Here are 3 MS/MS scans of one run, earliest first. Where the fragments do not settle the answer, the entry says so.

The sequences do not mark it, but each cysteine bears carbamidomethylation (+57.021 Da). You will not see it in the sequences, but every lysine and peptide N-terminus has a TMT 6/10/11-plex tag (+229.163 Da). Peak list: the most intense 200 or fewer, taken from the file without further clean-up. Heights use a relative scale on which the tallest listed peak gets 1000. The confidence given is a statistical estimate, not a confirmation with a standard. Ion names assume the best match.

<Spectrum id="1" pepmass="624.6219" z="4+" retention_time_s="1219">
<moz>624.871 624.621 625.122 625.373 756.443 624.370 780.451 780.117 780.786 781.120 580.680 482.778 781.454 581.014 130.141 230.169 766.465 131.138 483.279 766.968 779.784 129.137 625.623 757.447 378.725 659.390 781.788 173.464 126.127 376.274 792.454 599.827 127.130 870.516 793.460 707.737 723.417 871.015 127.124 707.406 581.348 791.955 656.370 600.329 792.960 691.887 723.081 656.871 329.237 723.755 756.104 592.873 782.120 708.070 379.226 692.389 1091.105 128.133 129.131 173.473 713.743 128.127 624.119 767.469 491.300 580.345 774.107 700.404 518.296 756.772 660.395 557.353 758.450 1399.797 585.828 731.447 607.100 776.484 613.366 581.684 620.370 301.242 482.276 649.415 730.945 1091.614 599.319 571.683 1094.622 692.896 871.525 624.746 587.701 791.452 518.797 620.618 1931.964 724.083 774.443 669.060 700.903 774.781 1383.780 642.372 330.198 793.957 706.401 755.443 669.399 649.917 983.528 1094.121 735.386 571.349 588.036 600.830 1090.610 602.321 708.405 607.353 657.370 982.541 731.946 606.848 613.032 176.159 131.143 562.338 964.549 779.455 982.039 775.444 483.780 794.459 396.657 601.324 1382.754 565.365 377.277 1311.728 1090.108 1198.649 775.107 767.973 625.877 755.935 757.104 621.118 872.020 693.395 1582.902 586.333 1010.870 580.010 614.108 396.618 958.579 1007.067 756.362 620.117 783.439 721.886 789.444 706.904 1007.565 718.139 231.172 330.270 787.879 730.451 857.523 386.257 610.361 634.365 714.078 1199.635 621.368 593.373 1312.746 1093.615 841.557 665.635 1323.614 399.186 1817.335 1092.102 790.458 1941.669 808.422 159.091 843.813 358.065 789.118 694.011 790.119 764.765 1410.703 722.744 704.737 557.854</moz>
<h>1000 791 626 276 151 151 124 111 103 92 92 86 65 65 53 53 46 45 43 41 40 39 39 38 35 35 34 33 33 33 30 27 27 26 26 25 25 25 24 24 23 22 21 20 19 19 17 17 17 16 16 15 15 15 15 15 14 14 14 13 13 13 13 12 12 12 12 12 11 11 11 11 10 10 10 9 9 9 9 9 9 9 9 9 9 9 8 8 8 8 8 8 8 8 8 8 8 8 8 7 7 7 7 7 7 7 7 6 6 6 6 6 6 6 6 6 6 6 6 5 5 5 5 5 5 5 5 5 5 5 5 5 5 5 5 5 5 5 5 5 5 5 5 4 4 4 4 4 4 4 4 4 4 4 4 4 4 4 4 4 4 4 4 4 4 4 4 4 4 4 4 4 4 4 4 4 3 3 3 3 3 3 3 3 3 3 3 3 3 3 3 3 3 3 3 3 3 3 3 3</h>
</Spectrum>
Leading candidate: not identified

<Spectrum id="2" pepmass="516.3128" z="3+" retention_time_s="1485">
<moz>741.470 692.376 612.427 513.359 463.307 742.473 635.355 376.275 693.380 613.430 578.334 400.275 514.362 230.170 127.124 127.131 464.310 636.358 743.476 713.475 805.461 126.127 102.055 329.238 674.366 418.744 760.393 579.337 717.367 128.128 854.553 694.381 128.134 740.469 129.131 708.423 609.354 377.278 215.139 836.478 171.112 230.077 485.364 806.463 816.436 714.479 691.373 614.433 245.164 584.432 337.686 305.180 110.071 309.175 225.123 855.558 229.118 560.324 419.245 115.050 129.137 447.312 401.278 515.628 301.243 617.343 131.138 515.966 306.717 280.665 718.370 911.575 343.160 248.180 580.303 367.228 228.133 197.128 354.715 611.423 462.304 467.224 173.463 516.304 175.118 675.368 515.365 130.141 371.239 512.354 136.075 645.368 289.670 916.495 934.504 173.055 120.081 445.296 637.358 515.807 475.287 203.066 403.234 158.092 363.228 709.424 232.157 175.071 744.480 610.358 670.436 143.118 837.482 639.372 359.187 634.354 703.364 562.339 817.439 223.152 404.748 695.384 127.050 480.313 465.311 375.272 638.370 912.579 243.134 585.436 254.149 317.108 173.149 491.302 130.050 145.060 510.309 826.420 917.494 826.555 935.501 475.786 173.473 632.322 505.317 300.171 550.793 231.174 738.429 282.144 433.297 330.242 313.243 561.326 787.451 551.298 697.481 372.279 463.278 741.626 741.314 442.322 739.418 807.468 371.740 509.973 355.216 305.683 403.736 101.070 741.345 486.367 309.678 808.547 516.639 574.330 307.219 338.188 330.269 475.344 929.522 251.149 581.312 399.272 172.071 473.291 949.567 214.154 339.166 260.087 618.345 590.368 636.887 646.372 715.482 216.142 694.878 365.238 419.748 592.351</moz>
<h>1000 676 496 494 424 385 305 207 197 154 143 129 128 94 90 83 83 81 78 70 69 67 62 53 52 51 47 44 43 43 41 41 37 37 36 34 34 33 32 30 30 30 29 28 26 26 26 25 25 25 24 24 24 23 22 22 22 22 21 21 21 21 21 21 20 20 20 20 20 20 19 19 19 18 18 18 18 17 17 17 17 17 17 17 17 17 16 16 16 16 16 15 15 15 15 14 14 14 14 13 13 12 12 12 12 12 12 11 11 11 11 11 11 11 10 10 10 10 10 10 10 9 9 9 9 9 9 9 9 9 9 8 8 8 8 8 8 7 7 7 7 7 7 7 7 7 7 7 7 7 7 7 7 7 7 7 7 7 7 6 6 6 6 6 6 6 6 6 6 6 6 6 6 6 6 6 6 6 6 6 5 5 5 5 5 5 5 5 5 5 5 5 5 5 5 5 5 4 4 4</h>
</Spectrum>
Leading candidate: not identified

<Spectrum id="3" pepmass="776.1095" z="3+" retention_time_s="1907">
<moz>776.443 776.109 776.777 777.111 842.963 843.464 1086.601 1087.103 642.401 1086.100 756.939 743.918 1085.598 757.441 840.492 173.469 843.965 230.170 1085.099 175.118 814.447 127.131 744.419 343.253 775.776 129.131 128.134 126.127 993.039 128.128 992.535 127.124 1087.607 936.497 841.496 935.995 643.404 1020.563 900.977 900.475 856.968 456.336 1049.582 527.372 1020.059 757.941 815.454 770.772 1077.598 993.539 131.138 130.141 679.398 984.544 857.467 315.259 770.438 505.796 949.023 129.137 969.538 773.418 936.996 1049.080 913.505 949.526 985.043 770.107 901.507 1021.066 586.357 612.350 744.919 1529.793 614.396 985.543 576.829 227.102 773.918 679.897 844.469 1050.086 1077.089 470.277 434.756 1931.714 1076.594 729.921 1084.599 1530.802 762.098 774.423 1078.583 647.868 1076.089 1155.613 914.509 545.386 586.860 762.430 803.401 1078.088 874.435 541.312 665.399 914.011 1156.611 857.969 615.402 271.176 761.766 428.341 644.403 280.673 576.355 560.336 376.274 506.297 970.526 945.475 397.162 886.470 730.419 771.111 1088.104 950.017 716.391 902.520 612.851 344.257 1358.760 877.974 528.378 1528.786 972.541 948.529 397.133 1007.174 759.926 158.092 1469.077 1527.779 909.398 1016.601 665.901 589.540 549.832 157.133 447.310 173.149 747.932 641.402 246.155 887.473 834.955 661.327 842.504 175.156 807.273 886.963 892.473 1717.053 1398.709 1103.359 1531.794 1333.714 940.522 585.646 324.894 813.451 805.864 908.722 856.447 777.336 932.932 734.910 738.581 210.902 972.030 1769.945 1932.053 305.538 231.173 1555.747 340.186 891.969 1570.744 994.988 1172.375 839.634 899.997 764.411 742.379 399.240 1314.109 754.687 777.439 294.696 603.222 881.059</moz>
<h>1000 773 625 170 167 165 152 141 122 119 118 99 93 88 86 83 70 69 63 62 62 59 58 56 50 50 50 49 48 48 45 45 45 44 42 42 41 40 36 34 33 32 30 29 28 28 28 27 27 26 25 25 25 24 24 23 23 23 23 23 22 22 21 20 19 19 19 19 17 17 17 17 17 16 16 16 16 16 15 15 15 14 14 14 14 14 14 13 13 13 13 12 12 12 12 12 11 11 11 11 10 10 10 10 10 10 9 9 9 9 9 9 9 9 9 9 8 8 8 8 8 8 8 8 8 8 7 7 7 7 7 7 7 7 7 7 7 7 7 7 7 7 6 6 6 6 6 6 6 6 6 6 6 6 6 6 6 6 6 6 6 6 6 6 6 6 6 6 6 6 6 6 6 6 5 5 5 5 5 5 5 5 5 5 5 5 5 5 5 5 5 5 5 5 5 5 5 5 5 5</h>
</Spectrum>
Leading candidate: no confident match

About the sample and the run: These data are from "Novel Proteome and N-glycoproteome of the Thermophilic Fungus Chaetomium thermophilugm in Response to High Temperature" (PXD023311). Species of origin: Thermochaetoides thermophila. Recorded for this sample: strain: CGMCC 3.17990; material: mycelium; medium: CCM medium; time: 3 days growth; temperature: 30, 50 and 55 °C mixed in one TMT set; fraction: 2. Digestion: trypsin. For these measurements the instrument was Q Exactive Plus and fragmentation was done by HCD.